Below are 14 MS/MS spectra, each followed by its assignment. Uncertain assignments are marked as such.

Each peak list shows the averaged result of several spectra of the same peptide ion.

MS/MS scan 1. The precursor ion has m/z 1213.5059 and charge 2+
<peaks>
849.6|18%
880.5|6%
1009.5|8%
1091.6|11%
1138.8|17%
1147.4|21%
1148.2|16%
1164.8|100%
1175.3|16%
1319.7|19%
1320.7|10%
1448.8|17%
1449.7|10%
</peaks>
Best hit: SAS(+79.97)YNNNFENNLENNFVNNK
Match probability: 0.45
Competing matches: S(+79.97)ASYNNNFENNLENNFVNNK (0.40); SASY(+79.97)NNNFENNLENNFVNNK (0.05)
Too few site-determining ions to place the modification firmly.
Protein's organism: Plasmodium falciparum
Annotated peaks (best match): 849.6 -> y7 | 880.5 -> b8-98 | 1009.5 -> b9-98 | 1091.6 -> y9 | 1164.8 -> precursor-98^2+ | 1319.7 -> y11 | 1320.7 -> y11 iso1 | 1448.8 -> y12 | 1449.7 -> y12 iso1

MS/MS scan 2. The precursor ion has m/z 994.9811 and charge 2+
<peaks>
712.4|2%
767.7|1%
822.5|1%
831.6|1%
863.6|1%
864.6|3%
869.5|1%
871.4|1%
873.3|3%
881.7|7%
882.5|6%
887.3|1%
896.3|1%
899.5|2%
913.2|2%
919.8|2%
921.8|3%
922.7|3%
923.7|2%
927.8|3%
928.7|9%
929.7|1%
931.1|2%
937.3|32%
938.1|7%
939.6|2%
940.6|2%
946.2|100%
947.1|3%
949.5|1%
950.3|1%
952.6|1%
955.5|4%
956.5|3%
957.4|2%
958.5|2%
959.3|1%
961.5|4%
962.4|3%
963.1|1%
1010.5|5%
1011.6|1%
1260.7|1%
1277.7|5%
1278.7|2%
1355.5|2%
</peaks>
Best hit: KSNS(+79.97)TNPAVANHVNNLTK
Match probability: 0.50
Competing matches: KS(+79.97)NSTNPAVANHVNNLTK (0.20); KSNST(+79.97)NPAVANHVNNLTK (0.20)
Too few site-determining ions to place the modification firmly.
Annotated peaks (best match): 931.1 -> y17^2+ | 939.6 -> y8 | 946.2 -> precursor-98^2+ | 961.5 -> b9-18 | 1010.5 -> y9 | 1011.6 -> y9 iso1 | 1277.7 -> y12 | 1278.7 -> y12 iso1

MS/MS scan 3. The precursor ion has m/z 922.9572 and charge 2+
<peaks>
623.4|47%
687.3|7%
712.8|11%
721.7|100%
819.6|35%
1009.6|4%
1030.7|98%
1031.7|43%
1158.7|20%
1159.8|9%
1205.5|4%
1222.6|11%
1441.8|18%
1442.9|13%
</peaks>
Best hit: NC(+57.02)EPGEKPNPVPTHLR
Match probability: 0.90
Competing matches: nothing close
Modifications: carbamidomethylation on C2
Annotated peaks: 623.4 -> y5 | 687.3 -> b6 | 712.8 -> y13-18^2+ or y13-17^2+ | 721.7 -> y13^2+ | 819.6 -> y7 | 1009.6 -> b9-17 | 1030.7 -> y9 | 1031.7 -> y9 iso1 | 1158.7 -> y10 | 1159.8 -> y10 iso1 | 1205.5 -> b11-17 | 1222.6 -> b11 | 1441.8 -> y13 | 1442.9 -> y13 iso1

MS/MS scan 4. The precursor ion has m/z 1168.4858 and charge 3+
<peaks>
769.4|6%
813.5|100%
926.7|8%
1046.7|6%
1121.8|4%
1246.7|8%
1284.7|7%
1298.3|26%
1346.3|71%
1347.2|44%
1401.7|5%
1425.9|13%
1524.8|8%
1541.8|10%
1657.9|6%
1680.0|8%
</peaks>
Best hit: KNDDT(+79.97)DNEMEKNAFDDEEENNIPINEVNK
Match probability: 0.90
Competing matches: nothing close
Modifications: phosphorylation on T5
Annotated peaks: 769.4 -> b6 | 813.5 -> y7 | 926.7 -> y8 | 1046.7 -> b17^2+ | 1246.7 -> y21^2+ | 1346.3 -> b22^2+ | 1425.9 -> y24^2+ | 1524.8 -> y13-17 or y26-98^2+ | 1541.8 -> y13

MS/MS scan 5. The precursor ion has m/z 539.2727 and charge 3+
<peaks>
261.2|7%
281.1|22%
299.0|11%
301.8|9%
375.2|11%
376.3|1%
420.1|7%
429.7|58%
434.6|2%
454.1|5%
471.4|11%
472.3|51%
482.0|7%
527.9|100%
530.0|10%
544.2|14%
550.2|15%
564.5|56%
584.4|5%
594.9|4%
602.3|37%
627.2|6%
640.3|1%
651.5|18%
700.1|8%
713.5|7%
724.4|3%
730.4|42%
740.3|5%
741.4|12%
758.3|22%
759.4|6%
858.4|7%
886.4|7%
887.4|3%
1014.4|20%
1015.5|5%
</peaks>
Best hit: SNINDTLQQINNNK
Match probability: 0.99
Competing matches: nothing close
Modifications: none
Annotated peaks: 261.2 -> y2 | 301.8 -> y5^2+ | 375.2 -> y3 | 376.3 -> y3 iso1 | 429.7 -> y7^2+ | 472.3 -> y4-17 | 527.9 -> y9-18^2+ | 544.2 -> b5 | 564.5 -> b10^2+ | 584.4 -> y5-18 | 602.3 -> y5 | 627.2 -> b6-18 | 651.5 -> y11^2+ | 730.4 -> y6 | 740.3 -> b7-18 | 741.4 -> b7-17 | 758.3 -> b7 | 759.4 -> b7 iso1 | 858.4 -> y7 | 886.4 -> b8 | 887.4 -> b8 iso1 | 1014.4 -> b9 | 1015.5 -> b9 iso1

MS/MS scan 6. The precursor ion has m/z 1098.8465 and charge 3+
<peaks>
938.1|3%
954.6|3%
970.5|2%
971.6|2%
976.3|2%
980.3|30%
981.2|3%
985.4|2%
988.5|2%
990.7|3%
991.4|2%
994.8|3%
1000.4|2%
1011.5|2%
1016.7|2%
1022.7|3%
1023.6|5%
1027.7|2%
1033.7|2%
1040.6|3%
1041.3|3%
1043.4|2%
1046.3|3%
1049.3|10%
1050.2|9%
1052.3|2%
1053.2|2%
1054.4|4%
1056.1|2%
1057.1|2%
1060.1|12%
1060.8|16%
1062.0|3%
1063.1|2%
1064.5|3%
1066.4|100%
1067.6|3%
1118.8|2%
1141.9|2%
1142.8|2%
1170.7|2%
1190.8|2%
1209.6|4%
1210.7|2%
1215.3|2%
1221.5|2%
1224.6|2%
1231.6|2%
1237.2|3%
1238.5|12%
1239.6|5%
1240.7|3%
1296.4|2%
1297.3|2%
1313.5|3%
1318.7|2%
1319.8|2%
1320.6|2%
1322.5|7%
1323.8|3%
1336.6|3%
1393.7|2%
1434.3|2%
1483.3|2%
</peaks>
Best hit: SRSPGSPVGEGTGS(+79.97)PPKWQIGEQEFEALMR
Match probability: 0.55
Competing matches: SRSPGSPVGEGT(+79.97)GSPPKWQIGEQEFEALMR (0.20); SRSPGS(+79.97)PVGEGTGSPPKWQIGEQEFEALMR (0.05)
Too few site-determining ions to place the modification firmly.
Annotated peaks (best match): 938.1 -> b19-98^2+ | 954.6 -> b10 | 980.3 -> y16^2+ | 994.8 -> b20-98^2+ | 1011.5 -> b11 | 1023.6 -> y8 | 1066.4 -> precursor-98^3+ | 1209.6 -> y10 | 1210.7 -> y10 iso1 | 1238.5 -> b14-98 | 1239.6 -> b14-98 iso1 | 1336.6 -> b14

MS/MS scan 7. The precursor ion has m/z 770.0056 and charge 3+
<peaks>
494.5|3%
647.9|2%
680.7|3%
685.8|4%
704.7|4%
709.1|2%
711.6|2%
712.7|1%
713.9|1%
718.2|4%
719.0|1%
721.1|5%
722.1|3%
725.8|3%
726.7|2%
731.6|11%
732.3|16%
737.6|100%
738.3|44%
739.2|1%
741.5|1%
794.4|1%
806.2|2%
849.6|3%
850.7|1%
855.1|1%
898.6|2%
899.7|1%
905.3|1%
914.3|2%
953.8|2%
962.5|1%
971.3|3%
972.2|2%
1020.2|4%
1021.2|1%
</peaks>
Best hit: VGINESGHMS(+79.97)NDNINKNQEK
Match probability: 0.80
Competing matches: VGINES(+79.97)GHMSNDNINKNQEK (0.10)
Too few site-determining ions to place the modification firmly.
Annotated peaks (best match): 494.5 -> y8^2+ | 709.1 -> y12-98^2+ | 725.8 -> b14-98^2+ | 737.6 -> precursor-98^3+ | 849.6 -> y15-98^2+ | 898.6 -> y15^2+ | 1020.2 -> y17^2+

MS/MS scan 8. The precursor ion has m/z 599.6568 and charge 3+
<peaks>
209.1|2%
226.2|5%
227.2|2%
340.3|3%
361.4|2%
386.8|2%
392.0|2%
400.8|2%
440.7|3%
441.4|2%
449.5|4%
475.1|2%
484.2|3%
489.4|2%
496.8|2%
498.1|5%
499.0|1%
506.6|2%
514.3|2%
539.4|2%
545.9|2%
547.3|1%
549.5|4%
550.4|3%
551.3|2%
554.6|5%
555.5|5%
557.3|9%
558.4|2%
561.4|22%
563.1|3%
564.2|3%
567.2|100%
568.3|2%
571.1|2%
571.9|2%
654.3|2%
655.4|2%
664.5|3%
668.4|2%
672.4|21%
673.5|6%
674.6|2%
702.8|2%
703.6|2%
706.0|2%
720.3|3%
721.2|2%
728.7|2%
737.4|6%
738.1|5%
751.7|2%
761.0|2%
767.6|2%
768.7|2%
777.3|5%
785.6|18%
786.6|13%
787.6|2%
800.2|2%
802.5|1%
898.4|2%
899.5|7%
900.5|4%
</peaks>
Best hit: KPS(+79.97)KYTLNLDSPLLK
Match probability: 0.85
Competing matches: KPSKYT(+79.97)LNLDSPLLK (0.15)
Too few site-determining ions to place the modification firmly.
Modifications: phosphorylation on S3
Annotated peaks (best match): 226.2 -> b2 | 514.3 -> b9-98^2+ | 557.3 -> y5 or y10^2+ | 567.2 -> precursor-98^3+ | 672.4 -> y6 | 673.5 -> y6 iso1 | 720.3 -> b13-98^2+ | 737.4 -> y13-98^2+ | 785.6 -> y7 | 899.5 -> y8 | 900.5 -> y8 iso1

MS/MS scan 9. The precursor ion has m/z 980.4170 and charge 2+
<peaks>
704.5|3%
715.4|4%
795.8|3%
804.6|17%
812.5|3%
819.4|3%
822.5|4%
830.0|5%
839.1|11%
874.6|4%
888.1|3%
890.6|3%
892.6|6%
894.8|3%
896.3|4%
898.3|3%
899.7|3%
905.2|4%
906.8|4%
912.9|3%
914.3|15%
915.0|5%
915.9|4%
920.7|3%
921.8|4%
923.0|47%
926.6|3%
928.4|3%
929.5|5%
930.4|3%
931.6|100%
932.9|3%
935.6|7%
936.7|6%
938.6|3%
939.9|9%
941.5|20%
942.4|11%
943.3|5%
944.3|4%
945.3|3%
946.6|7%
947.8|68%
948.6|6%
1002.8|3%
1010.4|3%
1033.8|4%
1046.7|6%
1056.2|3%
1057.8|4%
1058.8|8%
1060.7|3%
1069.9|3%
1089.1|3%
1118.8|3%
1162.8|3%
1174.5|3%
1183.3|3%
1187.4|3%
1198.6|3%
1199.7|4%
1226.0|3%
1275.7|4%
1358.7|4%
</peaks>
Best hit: NAS(+79.97)NSMNDFSLNTHLSK
Match probability: 0.70
Competing matches: NASNS(+79.97)MNDFSLNTHLSK (0.20)
Too few site-determining ions to place the modification firmly.
Annotated peaks (best match): 804.6 -> y14^2+ | 812.5 -> y7 | 839.1 -> y15-98^2+ | 896.3 -> b8-18 | 914.3 -> b8 | 931.6 -> precursor-98^2+ | 1275.7 -> y11

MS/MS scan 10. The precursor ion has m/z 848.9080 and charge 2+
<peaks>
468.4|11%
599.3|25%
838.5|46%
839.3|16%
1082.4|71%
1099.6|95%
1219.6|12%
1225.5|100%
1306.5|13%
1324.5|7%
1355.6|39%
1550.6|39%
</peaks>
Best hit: NINIC(+57.02)NINS(+79.97)LSNIK
Match probability: 0.70
Competing matches: NINIC(+57.02)NINSLS(+79.97)NIK (0.20)
Too few site-determining ions to place the modification firmly.
Annotated peaks (best match): 1082.4 -> y9 | 1219.6 -> b10-17 | 1225.5 -> b11-98 | 1306.5 -> b11-17 | 1355.6 -> y11 | 1550.6 -> b13

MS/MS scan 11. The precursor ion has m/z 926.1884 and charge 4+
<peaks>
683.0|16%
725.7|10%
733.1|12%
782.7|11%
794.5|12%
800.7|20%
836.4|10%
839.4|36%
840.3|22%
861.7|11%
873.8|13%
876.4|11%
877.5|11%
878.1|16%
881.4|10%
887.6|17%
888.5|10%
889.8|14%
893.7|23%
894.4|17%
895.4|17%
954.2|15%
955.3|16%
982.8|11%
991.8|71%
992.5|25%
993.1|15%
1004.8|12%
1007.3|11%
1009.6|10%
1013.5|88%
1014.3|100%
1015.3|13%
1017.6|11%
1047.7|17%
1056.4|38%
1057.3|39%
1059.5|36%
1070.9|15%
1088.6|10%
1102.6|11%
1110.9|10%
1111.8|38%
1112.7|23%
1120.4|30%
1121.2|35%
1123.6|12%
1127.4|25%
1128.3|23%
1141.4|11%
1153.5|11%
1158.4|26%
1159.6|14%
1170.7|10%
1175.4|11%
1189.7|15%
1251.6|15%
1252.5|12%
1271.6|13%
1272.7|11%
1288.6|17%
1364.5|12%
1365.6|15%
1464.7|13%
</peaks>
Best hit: VLEDVGS(+79.97)NVEEIVQEEGPVAQEIVHEEVSTTEK
Match probability: 0.90
Competing matches: nothing close
Modifications: phosphorylation on S7
Annotated peaks: 876.4 -> b8-18 or b16-98^2+ | 894.4 -> b8 | 991.8 -> y18^2+ | 1056.4 -> y19^2+ | 1059.5 -> y9 | 1102.6 -> b21-98^2+ | 1120.4 -> y20^2+ | 1121.2 -> y30^3+ | 1153.5 -> b11-98 | 1158.4 -> y10 | 1159.6 -> y10 iso1 | 1251.6 -> b11 | 1252.5 -> b11 iso1 | 1271.6 -> y11 | 1364.5 -> b12

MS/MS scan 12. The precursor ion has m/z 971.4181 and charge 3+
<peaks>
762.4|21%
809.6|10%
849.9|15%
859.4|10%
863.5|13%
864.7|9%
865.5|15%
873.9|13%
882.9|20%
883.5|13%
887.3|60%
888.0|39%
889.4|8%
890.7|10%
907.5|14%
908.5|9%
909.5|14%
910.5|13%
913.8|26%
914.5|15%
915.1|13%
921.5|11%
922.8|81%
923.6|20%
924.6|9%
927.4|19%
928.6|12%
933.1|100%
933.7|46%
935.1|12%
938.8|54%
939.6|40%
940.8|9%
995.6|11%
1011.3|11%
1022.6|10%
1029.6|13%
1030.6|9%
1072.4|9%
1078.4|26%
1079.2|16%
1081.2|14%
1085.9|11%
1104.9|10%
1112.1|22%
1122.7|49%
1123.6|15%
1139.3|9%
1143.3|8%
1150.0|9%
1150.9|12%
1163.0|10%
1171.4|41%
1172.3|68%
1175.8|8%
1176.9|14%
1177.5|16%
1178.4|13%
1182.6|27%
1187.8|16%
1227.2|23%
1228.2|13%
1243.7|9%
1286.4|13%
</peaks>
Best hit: QAELEGES(+79.97)LFEEDEGFIFGADDEKK
Match probability: 0.90
Competing matches: nothing close
Modifications: phosphorylation on S8
Annotated peaks: 762.4 -> y7 | 909.5 -> y8 | 938.8 -> precursor-98^3+ | 1022.6 -> y9 | 1122.7 -> y20-98^2+ | 1171.4 -> y20^2+

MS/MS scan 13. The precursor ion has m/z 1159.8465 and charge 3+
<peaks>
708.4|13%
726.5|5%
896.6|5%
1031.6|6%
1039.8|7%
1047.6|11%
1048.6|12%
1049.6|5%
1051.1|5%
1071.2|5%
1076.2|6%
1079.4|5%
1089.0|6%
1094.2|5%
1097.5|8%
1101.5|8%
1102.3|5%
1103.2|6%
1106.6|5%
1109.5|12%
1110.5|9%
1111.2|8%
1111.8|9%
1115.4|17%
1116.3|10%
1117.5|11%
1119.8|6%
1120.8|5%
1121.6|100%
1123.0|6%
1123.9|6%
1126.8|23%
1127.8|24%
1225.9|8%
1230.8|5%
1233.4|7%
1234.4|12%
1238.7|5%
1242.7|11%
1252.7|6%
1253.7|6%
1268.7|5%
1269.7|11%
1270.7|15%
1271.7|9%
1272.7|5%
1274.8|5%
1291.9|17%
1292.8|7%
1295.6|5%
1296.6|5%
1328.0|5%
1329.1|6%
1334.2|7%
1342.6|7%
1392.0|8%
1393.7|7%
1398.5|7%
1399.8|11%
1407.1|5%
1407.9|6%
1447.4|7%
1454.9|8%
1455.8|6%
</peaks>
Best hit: LPNEIETVNEEMPVEDETLTEQISS(+79.97)EHER
Match probability: 0.40
Competing matches: LPNEIETVNEEMPVEDETLTEQIS(+79.97)SEHER (0.35); LPNEIETVNEEMPVEDETLT(+79.97)EQISSEHER (0.05)
Too few site-determining ions to place the modification firmly.
Annotated peaks (best match): 726.5 -> y6-98 | 896.6 -> b8 | 1234.4 -> y20^2+ | 1242.7 -> y21-98^2+ | 1268.7 -> b11 | 1291.9 -> y21^2+ or y22-98^2+ | 1295.6 -> y10 | 1296.6 -> y10 iso1 | 1342.6 -> y23-98^2+ | 1399.8 -> b12 | 1407.1 -> y24-98^2+

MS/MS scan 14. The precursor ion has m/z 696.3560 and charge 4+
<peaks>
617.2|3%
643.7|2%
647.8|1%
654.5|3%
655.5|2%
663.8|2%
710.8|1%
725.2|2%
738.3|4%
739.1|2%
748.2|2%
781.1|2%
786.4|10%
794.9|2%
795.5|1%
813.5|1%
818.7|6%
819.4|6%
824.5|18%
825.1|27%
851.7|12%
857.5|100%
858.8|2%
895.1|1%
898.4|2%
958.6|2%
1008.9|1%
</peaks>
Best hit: TIDNS(+79.97)NEVNKIIEVHDNIPSPIIK
Match probability: 0.35
Competing matches: T(+79.97)IDNSNEVNKIIEVHDNIPSPIIK (0.35); TIDNSNEVNKIIEVHDNIPS(+79.97)PIIK (0.15)
Too few site-determining ions to place the modification firmly.
Annotated peaks (best match): 617.2 -> y11^2+ | 654.5 -> y6 | 738.3 -> y13^2+ | 818.7 -> y21^3+ | 824.5 -> y22-98^3+ | 825.1 -> b14^2+

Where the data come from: The sample originates from Plasmodium falciparum. Which fragmentation method? CID. Fragments were measured at unit resolution, so match them within 0.5 m/z.